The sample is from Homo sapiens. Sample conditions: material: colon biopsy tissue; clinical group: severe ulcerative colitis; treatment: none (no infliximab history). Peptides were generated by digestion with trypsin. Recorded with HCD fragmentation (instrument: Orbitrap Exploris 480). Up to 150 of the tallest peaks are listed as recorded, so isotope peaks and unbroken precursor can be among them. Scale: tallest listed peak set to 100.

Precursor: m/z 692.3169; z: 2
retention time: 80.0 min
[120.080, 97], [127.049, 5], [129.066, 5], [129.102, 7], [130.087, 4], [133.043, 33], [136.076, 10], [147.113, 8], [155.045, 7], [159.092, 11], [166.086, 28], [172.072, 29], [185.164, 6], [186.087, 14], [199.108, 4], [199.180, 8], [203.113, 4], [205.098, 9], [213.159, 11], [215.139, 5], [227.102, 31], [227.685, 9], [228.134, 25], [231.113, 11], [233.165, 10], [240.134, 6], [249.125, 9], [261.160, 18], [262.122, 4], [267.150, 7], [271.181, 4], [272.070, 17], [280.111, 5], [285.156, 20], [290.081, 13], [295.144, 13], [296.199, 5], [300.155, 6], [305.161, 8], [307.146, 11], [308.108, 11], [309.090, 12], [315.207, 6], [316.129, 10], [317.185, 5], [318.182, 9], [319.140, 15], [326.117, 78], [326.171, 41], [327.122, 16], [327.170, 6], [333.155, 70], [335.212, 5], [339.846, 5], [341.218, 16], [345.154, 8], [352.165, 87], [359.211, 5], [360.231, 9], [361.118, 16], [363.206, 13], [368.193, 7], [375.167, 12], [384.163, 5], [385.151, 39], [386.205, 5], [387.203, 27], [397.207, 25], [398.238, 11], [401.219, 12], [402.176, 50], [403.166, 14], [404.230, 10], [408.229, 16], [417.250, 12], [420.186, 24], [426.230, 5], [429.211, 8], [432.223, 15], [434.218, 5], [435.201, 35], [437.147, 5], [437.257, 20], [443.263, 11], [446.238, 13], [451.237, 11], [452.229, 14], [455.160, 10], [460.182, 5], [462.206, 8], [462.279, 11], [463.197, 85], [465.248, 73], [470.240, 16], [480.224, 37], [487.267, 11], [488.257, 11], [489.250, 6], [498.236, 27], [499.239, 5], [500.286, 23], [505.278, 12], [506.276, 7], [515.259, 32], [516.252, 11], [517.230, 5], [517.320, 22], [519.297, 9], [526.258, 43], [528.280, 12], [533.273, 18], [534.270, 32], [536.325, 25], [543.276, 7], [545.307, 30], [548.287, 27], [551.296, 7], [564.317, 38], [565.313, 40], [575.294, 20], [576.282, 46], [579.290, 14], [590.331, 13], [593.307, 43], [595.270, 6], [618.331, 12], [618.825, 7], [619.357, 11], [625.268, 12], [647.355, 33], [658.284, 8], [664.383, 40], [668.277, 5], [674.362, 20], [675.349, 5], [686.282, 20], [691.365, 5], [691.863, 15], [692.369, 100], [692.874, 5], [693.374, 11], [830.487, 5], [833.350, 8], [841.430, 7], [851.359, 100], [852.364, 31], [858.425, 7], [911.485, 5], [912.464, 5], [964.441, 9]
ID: GNFTLPEVAEC[Carbamidomethyl]F
Match confidence: 99%
Other possibilities: none
Mods: carbamidomethylation on C11
Chemical formula: C62H90N14O20S
Calculated monoisotopic mass: 1382.6177 Da
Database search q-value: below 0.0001
Observed mass: 1382.619 Da
Order taken from the database: G1-N2, P6-E7, V8-A9
Interpreted peaks:
120.080: imm F
133.043: imm C(cam)
155.045: b2-NH3+
166.086: y1+
172.072: b2+
300.155: internal-EVA
308.108: y2-H2O+
319.140: b3+
326.117: y2+
326.171: internal-PEV
327.122: y2+ isotope
361.118: internal-AEC[Carbamidomethyl]
397.207: internal-PEVA
402.176: b4-H2O+
420.186: b4+
437.147: y3-H2O+
455.160: y3+
505.278: a5+
515.259: b5-H2O+
533.273: b5+
625.268: y5+
686.282: internal-PEVAEC[Carbamidomethyl]
833.350: y7-H2O+
851.359: y7+
852.364: y7+ isotope
964.441: y8+